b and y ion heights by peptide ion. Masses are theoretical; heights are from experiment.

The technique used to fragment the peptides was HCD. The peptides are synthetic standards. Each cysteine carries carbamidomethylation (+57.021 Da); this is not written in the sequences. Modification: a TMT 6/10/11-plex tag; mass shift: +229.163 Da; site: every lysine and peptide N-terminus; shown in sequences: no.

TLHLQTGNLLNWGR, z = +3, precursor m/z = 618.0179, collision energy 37
175.119 100 y1
232.140 80 y2
291.184 899 b3^2+
331.218 180 b1
347.726 180 b4^2+
411.755 280 b5^2+
418.220 100 y3
444.302 919 b2
462.279 40 b6^2+
490.790 60 b7^2+
532.263 250 y4
547.811 180 b8^2+
581.361 999 b3
604.353 80 b9^2+
645.347 300 y5
694.445 260 b4
758.431 130 y6
822.503 40 b5
872.474 100 y7
929.495 280 y8
1030.543 370 y9
1094.616 10 b8
1158.601 130 y10
1271.686 30 y11

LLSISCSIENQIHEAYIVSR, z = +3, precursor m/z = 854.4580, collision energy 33
175.119 120 y1
262.151 130 y2
343.254 240 b1
361.219 150 y3
456.338 150 b2
474.303 110 y4
487.756 709 y8^2+
544.298 120 y9^2+
637.367 160 y5
656.454 250 b4
665.349 210 y11^2+
708.404 330 y6
729.870 170 y12^2+
743.486 140 b5
837.446 619 y7
862.964 160 b13^2+
903.517 150 b6
927.485 220 b14^2+
963.004 240 b15^2+
974.505 999 y8
990.549 380 b7
1044.535 100 b16^2+
1087.589 230 y9
1103.633 190 b8
1232.676 240 b9
1329.691 110 y11
1458.734 100 y12
1474.777 120 b11
1587.861 80 b12

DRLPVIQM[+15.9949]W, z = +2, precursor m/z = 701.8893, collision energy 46
205.097 500 y1
345.197 452 b1
352.133 95 y2
356.221 666 b4^2+
405.755 785 b5^2+
462.297 476 b6^2+
501.298 666 b2
526.327 380 b7^2+
614.382 214 b3
711.435 285 b4
810.503 999 b5
923.588 523 b6
1051.646 214 b7

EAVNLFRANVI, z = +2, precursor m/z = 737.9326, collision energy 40
132.102 30 y1
231.170 120 y2
359.213 809 b1
360.214 60 y6^2+
430.250 729 b2
529.318 490 b3
530.311 320 b7^2+
565.830 40 b8^2+
572.352 100 y5
622.851 280 b9^2+
643.361 999 b4
672.385 90 b10^2+
719.420 110 y6
756.445 739 b5
832.504 80 y7
903.514 180 b6
946.547 150 y8
1045.615 110 y9
1116.652 280 y10